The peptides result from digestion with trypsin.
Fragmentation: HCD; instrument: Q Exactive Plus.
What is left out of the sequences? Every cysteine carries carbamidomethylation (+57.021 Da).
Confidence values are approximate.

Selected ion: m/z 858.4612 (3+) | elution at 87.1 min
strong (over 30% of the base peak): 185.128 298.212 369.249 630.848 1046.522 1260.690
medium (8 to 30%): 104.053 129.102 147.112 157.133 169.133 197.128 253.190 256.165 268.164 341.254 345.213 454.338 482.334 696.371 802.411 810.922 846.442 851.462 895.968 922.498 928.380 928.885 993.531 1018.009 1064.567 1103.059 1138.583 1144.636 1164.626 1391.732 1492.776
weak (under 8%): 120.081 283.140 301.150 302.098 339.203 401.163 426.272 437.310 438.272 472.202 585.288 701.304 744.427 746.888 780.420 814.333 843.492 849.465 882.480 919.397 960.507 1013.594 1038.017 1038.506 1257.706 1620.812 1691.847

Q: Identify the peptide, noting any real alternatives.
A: LALALGDEVAQTMPVAAAANEVYKK, high, 99%

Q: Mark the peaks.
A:
- 147.112: y_1
- 438.272: y_3
- 780.420: y_6
- 851.462: y_7
- 922.498: y_8
- 993.531: y_9
- 1064.567: y_10
- 1260.690: y_12
- 630.848: y_12++
- 1391.732: y_13
- 696.371: y_13++
- 1492.776: y_14
- 746.888: y_14++
- 810.922: y_15++
- 846.442: y_16++
- 895.968: y_17++
- 960.507: y_18++
- 1018.009: y_19++
- 1046.522: y_20++
- 1103.059: y_21++
- 1138.583: y_22++
- 185.128: b_2
- 298.212: b_3
- 369.249: b_4
- 482.334: b_5
- 882.480: b_9
- 129.102: y_1-H2O
- 802.411: y_15-NH3++
- 1038.017: y_20-NH3++
- 1164.626: b_12-H2O
- 157.133: a_2
- 341.254: a_4
- 454.338: a_5
- 169.133: internal PV-CO
- 197.128: internal PV
- 256.165: internal ALA
- 268.164: internal PVA
- 283.140: internal AQT-H2O
- 301.150: internal AQT
- 302.098: internal GDE
- 339.203: internal PVAA
- 401.163: internal GDEV
- 104.053: imm(M)

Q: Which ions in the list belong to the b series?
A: b2, b3, b4, b5 and b9.

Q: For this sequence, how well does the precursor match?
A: The expected m/z is 858.4596, making the error +1.8 ppm.

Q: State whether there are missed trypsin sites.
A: Yes: after K24 (1 in all).